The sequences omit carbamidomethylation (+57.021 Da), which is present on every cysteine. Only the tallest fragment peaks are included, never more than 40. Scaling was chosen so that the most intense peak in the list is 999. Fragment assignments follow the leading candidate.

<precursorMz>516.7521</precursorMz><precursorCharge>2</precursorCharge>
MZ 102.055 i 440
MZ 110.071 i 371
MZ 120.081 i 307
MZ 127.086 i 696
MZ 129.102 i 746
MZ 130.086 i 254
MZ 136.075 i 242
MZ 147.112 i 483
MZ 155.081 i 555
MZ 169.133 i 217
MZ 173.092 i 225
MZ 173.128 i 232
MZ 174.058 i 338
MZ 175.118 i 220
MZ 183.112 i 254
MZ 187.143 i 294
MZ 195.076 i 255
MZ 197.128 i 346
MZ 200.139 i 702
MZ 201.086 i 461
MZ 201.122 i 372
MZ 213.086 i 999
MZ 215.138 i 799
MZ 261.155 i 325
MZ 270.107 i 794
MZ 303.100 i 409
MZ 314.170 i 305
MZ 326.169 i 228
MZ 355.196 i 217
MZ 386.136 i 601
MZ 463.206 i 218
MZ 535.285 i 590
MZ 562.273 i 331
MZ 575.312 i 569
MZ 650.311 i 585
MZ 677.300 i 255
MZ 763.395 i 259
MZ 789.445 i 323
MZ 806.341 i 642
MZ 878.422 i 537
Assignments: 147.112 y1 +K, 535.285 y5, 650.311 y6 +D, 763.395 y7 +L, 878.422 y8 +D, 155.081 b2 +GP, 270.107 b3 +D, 129.102 y1-H2O, 130.086 y1-NH3, 127.086 a2, 326.169 internal PDL, 120.081 imm. F
First choice: GPDLDGPSFK
Conf.: 0.99
Competing matches: none
Modifications: none; Formula: C46H69N11O16; Monoisotopic mass: 1031.4924 Da; Precursor error: -2.6 ppm; Bonds covered: 5 of 9; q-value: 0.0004; Protein: Neuroblast differentiation-associated protein AHNAK-like (LOC116303794, A0A6P8IQS2); Measured neutral mass: 1031.490 Da; Residues whose order the peaks leave open: G1-P2, G6-F9

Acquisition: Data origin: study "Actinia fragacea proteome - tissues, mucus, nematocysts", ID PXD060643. The sample originates from Actinia fragacea. SDT lysis with sonication (tissues homogenised), FASP with trypsin digestion, C18 desalting; nano-LC-MS/MS on PepMap C18 column, Q Exactive HF, positive mode, data-dependent top-15 acquisition. Experimental condition: extract: SDT buffer protein extract, trypsin digest. The digesting enzyme was trypsin. Spectra were recorded on Q Exactive HF using HCD fragmentation.